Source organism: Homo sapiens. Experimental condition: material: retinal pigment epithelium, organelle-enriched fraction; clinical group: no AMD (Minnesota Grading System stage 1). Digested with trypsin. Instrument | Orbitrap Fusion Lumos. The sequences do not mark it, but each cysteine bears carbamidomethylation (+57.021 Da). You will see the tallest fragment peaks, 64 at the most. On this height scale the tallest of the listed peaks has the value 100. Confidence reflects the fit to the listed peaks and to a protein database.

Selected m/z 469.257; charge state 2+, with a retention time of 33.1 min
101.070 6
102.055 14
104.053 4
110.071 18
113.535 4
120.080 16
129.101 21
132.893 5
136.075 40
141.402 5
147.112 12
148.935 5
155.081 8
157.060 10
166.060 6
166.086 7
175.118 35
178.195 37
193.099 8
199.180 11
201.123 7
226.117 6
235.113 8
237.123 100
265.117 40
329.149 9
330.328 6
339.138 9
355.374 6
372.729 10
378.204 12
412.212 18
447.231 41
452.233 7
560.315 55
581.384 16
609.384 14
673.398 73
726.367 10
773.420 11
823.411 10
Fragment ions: y1 = 175.118; y4 = 447.231; y5 = 560.315; y6 = 673.398; b2 = 265.117; b3 = 378.204; a2 = 237.123; int. IS = 201.123; Q immonium = 101.070; Y immonium = 136.075
Proposed peptides:
* TYLISGQR (almost certain)
Modifications: none
Theoretical neutral mass: 936.5029 Da
Matched intensity: 55%
Cleavages seen: 4 of 7
Organism: Homo sapiens
Neutral mass: 936.499 Da